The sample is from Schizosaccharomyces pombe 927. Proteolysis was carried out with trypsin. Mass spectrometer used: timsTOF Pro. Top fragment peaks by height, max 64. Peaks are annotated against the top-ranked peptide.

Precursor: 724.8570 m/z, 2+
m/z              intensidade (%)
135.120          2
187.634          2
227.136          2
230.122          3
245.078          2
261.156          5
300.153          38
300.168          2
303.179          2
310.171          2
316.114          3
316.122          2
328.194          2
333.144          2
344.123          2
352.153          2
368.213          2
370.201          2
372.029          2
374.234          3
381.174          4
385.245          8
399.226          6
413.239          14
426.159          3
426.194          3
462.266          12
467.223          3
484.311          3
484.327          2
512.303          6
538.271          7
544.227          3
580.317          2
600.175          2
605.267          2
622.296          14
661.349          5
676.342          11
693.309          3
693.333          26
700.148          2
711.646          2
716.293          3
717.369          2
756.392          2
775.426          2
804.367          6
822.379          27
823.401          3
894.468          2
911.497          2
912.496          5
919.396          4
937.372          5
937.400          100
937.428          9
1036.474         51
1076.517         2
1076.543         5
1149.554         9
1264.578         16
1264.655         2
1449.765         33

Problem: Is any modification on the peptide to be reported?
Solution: Yes, modified as follows: carbamidomethylation on C9.

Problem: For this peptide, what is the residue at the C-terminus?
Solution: Arginine (R).

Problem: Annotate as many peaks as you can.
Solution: 462.266 (y4), 622.296 (y5), 693.333 (y6), 822.379 (y7), 937.400 (y8), 1036.474 (y9), 1149.554 (y10), 1264.578 (y11), 300.153 (b3), 413.239 (b4), 512.303 (b5), 605.267 (y5-NH3), 804.367 (y7-H2O), 919.396 (y8-H2O), 385.245 (a4), 484.311 (a5), 245.078 (internal-DE), 316.114 (internal-DEA)

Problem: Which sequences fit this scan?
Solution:
  AIDLVDEAC[Carbamidomethyl]SSLR: 99%

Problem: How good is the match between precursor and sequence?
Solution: Expected m/z 724.8561; deviation +1.2 ppm.

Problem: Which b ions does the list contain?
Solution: b3, b4 and b5.